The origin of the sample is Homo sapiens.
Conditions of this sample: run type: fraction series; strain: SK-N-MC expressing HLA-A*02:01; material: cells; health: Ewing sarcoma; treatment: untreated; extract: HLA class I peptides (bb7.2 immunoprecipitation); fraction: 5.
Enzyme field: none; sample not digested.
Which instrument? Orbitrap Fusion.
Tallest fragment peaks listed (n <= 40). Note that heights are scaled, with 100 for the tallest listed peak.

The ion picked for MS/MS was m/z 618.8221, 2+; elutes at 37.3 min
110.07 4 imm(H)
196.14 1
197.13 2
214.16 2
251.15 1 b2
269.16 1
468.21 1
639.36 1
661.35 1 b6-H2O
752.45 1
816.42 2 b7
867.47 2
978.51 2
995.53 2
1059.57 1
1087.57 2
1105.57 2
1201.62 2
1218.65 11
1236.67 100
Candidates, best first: {"HLNNLSHLTTS": "60%"}
Probable co-eluting peptide: QLQDLKNQHL, 2+, precursor 618.84. Ions: y2 269.16, y5 639.36, y6 752.45, y7 867.47, y8 995.53